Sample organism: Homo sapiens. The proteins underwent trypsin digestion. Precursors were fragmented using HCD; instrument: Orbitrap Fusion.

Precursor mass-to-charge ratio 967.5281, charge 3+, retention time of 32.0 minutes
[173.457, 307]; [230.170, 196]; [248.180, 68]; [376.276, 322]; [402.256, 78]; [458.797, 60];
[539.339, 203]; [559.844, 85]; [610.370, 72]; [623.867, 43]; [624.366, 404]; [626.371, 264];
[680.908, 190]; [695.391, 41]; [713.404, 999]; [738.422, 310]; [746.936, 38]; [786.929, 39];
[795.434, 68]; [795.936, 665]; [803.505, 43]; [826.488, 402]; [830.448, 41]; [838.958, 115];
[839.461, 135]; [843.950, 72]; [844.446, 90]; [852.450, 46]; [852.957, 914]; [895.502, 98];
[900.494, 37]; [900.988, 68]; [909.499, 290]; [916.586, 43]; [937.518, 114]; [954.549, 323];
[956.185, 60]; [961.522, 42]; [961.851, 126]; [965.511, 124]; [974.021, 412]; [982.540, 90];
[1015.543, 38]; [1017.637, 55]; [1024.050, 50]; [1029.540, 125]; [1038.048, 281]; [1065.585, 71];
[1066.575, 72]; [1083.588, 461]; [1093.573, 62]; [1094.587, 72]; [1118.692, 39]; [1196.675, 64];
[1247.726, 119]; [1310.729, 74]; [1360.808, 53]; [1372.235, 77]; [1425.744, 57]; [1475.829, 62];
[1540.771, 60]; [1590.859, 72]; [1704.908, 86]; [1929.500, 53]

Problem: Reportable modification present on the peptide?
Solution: Yes. Modification entry: a TMT 6/10/11-plex tag on the N-terminus, a TMT 6/10/11-plex tag on K2, deamidation on N10 and a TMT 6/10/11-plex tag on K19.

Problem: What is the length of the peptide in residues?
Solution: It has 19 residues.

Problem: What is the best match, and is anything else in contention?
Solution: [TMT6plex]-SK[TMT6plex]ELTTEIDN[Deamidated]NIEQISSYK[TMT6plex]
Confidence: secure, 98%
Next best: none

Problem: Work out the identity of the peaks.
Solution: 230.170 cleaved tag; 376.276 y1+; 402.256 b3++; 458.797 b4++; 539.339 y2+; 559.844 b6++; 624.366 b7++; 626.371 y3+; 680.908 b8++; 695.391 y4-H2O+; 713.404 y4+; 738.422 b9++; 786.929 b10-H2O++; 795.936 b10++; 803.505 b3+; 826.488 y5+; 843.950 b11-H2O++; 844.446 b11-NH3++; 852.957 b11++; 900.494 b12-H2O++; 900.988 b12-NH3++; 909.499 b12++; 916.586 b4+; 937.518 y6-NH3+; 954.549 y6+; 961.522 precursor-H2O+++; 961.851 precursor-NH3+++; 965.511 b13-NH3++; 974.021 b13++; 1017.637 b5+; 1029.540 b14-NH3++; 1038.048 b14++; 1065.585 y7-H2O+; 1083.588 y7+; 1094.587 b15++; 1118.692 b6+; 1196.675 y8+; 1247.726 b7+; 1360.808 b8+; 1425.744 y10+; 1475.829 b9+; 1540.771 y11+; 1590.859 b10+; 1704.908 b11+

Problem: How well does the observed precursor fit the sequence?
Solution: The theoretical m/z is 967.5284, which gives an error of -0.3 ppm.

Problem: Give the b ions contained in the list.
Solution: b3, b4, b5, b6, b7, b8, b9, b10, b11, b12, b13, b14 and b15.

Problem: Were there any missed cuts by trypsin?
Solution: The peptide has 1, after K2.